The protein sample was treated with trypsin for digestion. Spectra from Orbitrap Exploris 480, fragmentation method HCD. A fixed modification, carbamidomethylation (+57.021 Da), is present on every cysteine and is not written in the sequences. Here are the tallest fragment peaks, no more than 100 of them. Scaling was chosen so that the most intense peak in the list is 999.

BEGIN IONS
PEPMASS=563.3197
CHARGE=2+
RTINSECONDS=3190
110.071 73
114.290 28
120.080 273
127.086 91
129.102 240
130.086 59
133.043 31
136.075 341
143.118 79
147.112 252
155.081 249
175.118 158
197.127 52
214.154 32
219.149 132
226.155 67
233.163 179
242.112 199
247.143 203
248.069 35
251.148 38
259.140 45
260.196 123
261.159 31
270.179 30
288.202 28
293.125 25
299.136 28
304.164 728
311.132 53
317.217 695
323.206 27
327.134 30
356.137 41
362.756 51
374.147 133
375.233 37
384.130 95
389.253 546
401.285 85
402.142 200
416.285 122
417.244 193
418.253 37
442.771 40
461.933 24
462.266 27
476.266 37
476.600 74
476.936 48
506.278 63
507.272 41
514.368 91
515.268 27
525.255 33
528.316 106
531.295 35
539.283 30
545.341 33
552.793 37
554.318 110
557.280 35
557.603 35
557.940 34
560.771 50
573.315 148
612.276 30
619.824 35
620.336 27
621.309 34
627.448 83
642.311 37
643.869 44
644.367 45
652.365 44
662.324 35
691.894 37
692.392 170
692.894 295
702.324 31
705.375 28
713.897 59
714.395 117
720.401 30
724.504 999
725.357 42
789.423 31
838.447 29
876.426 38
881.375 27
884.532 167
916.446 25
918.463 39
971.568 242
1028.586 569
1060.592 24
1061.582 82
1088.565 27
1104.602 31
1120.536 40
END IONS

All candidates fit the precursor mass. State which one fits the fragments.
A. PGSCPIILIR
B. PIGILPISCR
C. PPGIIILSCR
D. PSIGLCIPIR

A, i.e. PGSCPIILIR. Number of matched b and y ions: 17 for A, 2 for B, 2 for C and 4 for D.

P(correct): 0.90
What each peak is:
- y6, 724.50
- y9, 1028.59
- b2, 155.08
- y8, 971.57
- b4, 402.14
- b3, 242.11
- y7, 884.53
- y1, 175.12
- a4, 374.15
- p-H2O 2+, 554.32
- b4-H2O, 384.13
- y4, 514.37
- a2, 127.09
- y3, 401.29
- y5, 627.45
- y6 2+, 362.76
- b7, 725.36
- y7 2+, 442.77
- immonium C(cam), 133.04
- b6, 612.28
- b8, 838.45
- y2, 288.20